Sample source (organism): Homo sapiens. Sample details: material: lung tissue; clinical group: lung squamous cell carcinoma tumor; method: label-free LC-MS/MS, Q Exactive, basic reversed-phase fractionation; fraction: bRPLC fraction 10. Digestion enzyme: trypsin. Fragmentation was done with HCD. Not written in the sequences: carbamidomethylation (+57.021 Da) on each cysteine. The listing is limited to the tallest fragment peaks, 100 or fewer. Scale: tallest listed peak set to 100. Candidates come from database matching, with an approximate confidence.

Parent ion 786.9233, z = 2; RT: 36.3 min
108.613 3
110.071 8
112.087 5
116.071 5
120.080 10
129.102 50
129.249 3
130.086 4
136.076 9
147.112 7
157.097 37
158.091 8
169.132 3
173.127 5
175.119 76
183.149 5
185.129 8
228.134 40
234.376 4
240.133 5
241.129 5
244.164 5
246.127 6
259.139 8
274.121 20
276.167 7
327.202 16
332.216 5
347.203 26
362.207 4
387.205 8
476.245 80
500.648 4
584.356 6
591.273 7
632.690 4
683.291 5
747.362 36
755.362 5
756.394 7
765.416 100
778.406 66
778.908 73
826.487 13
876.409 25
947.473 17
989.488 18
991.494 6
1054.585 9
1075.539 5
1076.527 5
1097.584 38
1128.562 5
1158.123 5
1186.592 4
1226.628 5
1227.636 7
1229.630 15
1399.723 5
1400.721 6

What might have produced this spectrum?
  [+43.0058]-LAVTRLEGVDEATR (prob. 99%)

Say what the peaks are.
112.09: immonium R-NH3
129.10: a1
157.10: b1
158.09: y1-NH3
175.12: y1
228.13: b2
259.14: y2-NH3
276.17: y2
327.20: b3
347.20: y3
476.25: y4
584.36: b5
591.27: y5
747.36: y7
778.41: parent-NH3++
778.91: parent-NH3++ M+1
876.41: y8
989.49: y9
1097.58: b10
1128.56: y10-NH3
1226.63: b11
1399.72: y13-NH3
1400.72: y13-NH3 M+1

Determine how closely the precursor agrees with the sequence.
The calculated value is m/z 786.9206, and the resulting error is +3.4 ppm.